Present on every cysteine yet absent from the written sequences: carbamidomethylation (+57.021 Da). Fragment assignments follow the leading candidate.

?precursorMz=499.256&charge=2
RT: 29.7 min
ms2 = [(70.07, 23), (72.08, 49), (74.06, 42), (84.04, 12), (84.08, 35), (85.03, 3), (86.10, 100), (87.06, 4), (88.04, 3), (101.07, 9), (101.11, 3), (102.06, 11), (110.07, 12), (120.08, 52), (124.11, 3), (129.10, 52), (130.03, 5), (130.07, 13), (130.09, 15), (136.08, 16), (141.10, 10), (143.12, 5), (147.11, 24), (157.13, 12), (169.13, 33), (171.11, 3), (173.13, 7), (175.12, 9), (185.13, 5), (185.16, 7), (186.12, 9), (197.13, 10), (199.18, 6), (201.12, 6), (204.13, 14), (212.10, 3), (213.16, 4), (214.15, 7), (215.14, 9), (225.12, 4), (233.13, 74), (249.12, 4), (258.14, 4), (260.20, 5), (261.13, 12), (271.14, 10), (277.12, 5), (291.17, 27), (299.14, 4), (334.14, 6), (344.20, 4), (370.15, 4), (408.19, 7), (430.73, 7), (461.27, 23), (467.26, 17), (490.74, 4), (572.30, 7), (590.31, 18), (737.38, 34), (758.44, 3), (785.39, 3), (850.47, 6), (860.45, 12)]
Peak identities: y1 = 147.11 | y2 = 204.13 | y3 = 291.17 | y5 = 461.27 | y6 = 590.31 | y7 = 737.38 | y8 = 850.47 | b2 = 261.13 | b3 = 408.19 | y1-H2O = 129.10 | y1-NH3 = 130.09 | y2-H2O = 186.12 | y6-H2O = 572.30 | b2-CH4SO = 197.13 | b3-CH4SO = 344.20 | a2 = 233.13 | precursor-CH4SO^2 = 467.26 | precursor-NH3^2 = 490.74 | int GL-CO = 143.12 | int GL = 171.11 | int LS-CO = 173.13 | int LS = 201.12 | int FE-CO = 249.12 | int GLS = 258.14 | int FE = 277.12 | int FEG = 334.14 | immonium E-H2O = 84.04 | immonium K-NH3 = 84.08 | immonium L/I = 86.10 | immonium K = 101.11 | immonium E = 102.06 | immonium F = 120.08
Plausible peptides:
1. M(ox)LFEGLSGK: 99%
Backbone bonds with an ion: 7 of 8
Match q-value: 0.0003
Species: Acetivibrio thermocellus
Order not fixed by the main ion series: G5-L6

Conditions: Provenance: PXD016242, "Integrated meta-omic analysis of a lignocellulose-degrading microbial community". Peptides were produced with trypsin as the protease. Instrument used: Q Exactive. Fragmentation used: HCD.